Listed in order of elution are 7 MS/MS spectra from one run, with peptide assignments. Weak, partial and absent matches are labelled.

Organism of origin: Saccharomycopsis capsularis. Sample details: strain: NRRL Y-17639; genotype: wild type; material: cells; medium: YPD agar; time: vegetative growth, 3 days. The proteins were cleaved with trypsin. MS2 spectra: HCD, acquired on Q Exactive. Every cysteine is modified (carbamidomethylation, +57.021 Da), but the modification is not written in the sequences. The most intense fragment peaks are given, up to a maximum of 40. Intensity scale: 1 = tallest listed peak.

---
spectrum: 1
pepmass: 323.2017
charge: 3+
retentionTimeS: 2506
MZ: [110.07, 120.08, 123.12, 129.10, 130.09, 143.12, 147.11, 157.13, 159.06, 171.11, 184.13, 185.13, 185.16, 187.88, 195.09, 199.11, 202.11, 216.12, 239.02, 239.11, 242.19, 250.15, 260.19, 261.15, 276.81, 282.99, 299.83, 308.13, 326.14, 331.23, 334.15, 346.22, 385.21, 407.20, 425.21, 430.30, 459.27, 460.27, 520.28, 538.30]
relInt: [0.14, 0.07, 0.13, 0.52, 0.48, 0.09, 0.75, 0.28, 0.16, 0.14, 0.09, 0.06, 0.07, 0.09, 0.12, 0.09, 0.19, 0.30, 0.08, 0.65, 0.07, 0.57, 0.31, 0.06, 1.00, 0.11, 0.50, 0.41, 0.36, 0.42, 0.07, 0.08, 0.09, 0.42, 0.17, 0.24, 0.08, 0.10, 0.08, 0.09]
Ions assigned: 147.11 [y1]; 260.19 [y2]; 331.23 [y3]; 430.30 [y4]; 326.14 [b3]; 425.21 [b4]; 538.30 [b5]; 129.10 [y1-H2O]; 130.09 [y1-NH3]; 242.19 [y2-H2O]; 308.13 [b3-H2O]; 407.20 [b4-H2O]; 520.28 [b5-H2O]
Best hit: [Delta:H(2)C(2)]-NNAVLVALK - probable, 85% or something unlisted - outside chance, 15%
Explained intensity: 44% | Residues whose order the peaks leave open: N1-A3

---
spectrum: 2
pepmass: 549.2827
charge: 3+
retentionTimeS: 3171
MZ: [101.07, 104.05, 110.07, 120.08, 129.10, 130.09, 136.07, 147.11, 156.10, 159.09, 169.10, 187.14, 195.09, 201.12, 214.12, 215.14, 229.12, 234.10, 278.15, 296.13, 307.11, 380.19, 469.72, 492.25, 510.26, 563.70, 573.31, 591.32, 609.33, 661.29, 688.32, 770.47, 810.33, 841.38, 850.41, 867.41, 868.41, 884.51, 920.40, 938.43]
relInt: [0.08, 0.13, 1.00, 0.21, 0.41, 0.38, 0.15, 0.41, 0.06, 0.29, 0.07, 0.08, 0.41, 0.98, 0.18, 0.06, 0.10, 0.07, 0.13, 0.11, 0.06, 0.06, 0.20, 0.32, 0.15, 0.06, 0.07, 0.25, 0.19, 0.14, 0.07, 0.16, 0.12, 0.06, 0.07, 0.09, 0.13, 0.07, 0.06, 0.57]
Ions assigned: 147.11 [y1]; 278.15 [y2]; 841.38 [y6]; 938.43 [y7]; 469.72 [y7^2+]; 195.09 [b2]; 296.13 [b3]; 510.26 [b5]; 609.33 [b6]; 129.10 [y1-H2O]; 130.09 [y1-NH3]; 661.29 [y5-NH3]; 492.25 [b5-H2O]; 591.32 [b6-H2O]; 187.14 [TL-CO internal]; 201.12 [TV internal]; 215.14 [TL internal]; 104.05 [immonium M]; 110.07 [immonium H]; 136.07 [immonium Y]
Best hit: HGTLTVVPYRD[Methyl]DMK - outside chance, 30% or HGTLTVVPYRDD[Methyl]MK - outside chance, 30% or HGTLTVVPYR[Methyl]DDMK - outside chance, 25%
Too few site-determining ions to place the modification firmly.

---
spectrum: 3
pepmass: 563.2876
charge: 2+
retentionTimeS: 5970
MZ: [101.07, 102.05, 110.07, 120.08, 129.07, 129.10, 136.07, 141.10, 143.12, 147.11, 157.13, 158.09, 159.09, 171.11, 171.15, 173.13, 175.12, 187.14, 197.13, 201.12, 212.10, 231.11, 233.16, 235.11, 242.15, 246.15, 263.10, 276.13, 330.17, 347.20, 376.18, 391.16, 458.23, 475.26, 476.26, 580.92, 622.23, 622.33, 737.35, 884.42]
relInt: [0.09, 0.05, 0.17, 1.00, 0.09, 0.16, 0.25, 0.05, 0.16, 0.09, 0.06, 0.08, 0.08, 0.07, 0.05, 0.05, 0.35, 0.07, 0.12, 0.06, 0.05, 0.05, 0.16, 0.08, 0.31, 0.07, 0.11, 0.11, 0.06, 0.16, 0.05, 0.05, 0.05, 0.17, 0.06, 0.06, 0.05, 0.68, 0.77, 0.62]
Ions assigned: none
Best hit: unknown

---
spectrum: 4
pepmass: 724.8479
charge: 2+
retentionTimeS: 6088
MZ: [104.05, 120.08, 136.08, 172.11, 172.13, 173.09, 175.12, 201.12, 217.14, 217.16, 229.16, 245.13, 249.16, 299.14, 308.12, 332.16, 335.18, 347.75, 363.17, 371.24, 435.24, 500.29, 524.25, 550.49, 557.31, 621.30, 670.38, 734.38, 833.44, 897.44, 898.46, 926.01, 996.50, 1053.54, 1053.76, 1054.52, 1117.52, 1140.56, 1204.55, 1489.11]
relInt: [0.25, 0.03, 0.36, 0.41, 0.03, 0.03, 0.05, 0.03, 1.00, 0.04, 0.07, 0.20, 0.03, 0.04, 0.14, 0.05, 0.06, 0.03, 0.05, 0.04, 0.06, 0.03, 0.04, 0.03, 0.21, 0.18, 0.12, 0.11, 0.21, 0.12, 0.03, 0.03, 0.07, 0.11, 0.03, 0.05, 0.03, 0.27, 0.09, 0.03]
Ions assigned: 175.12 [y1]; 621.30 [y5]; 734.38 [y6]; 897.44 [y7]; 1117.52 [y9]; 1204.55 [y10]; 245.13 [b2]; 332.16 [b3]; 670.38 [y6-CH4SO]; 833.44 [y7-CH4SO]; 996.50 [y8-CH4SO]; 1140.56 [y10-CH4SO]; 217.14 [a2]; 201.12 [IS internal]; 308.12 [SGY internal]; 104.05 [immonium M]; 136.08 [immonium Y]
Best hit: MISGYYLGE[Methyl]VM[Oxidation]R - favoured, 80% or MISGYYLGEVM[Oxidation]R[Methyl] - outside chance, 5% or something unlisted - outside chance, 15%
Too few site-determining ions to place the modification firmly.

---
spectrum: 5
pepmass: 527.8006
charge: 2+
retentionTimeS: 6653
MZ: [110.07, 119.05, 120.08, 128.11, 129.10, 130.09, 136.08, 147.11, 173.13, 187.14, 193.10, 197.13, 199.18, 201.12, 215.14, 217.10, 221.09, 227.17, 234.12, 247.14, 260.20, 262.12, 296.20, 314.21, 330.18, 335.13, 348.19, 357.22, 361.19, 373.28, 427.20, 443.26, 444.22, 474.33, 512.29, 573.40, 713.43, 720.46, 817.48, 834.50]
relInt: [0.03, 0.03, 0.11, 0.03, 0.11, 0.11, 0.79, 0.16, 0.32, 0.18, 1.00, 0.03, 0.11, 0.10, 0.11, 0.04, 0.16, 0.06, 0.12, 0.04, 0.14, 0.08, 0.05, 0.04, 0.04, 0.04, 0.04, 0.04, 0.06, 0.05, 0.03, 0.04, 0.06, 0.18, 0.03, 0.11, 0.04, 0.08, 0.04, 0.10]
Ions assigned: 147.11 [y1]; 260.20 [y2]; 373.28 [y3]; 474.33 [y4]; 573.40 [y5]; 720.46 [y6]; 834.50 [y7]; 221.09 [b2]; 335.13 [b3]; 129.10 [y1-H2O]; 130.09 [y1-NH3]; 817.48 [y7-NH3]; 193.10 [a2]; 173.13 [VT-CO internal]; 187.14 [TL-CO internal]; 197.13 [TL-H2O internal]; 199.18 [LL-CO internal]; 201.12 [VT internal]; 215.14 [TL internal]; 227.17 [LL internal]; 234.12 [NF-CO internal]; 247.14 [FV internal]; 262.12 [NF internal]; 296.20 [VTL-H2O internal]; 314.21 [VTL internal]; 330.18 [FVT-H2O internal]; 348.19 [FVT internal]; 361.19 [NFV internal]; 120.08 [immonium F]; 136.08 [immonium Y]
Best hit: GYNFVTLLK - secure, 99%
Formula: C51H79N11O13 | Explained intensity: 93% | Residues whose order the peaks leave open: G1-Y2

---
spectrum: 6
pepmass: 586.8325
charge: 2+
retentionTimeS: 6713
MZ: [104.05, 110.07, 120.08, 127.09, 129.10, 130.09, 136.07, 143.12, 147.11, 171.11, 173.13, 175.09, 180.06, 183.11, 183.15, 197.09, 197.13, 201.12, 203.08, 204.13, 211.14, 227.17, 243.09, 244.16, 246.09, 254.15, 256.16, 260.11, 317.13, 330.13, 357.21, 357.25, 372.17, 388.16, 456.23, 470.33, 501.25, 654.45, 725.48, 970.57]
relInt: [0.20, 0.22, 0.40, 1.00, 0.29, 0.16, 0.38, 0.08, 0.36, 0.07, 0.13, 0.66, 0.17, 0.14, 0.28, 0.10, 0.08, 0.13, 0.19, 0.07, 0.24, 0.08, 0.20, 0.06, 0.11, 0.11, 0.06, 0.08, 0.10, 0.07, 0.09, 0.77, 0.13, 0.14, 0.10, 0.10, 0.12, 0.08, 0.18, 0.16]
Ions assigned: 147.11 [y1]; 357.25 [y3]; 470.33 [y4]; 654.45 [y6]; 725.48 [y7]; 970.57 [y10]; 203.08 [b2]; 260.11 [b3]; 317.13 [b4]; 129.10 [y1-H2O]; 130.09 [y1-NH3]; 175.09 [a2]; 246.09 [MGG internal]; 256.16 [AAL internal]; 104.05 [immonium M]
Best hit: AMGGMAALIPIK - secure, 99%
Formula: C52H93N13O13S2 | Explained intensity: 43% | Residues whose order the peaks leave open: A1-M2, A7-L8, P10-I11

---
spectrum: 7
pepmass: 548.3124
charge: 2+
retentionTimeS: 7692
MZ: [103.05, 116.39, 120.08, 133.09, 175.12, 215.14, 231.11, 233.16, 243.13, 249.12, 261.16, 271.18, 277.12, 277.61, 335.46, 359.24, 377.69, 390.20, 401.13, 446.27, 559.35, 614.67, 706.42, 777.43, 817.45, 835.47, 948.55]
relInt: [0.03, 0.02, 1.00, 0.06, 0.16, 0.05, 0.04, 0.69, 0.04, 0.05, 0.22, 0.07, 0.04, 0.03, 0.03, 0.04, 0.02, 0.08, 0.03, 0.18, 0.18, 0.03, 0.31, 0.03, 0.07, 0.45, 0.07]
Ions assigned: none
Best hit: unknown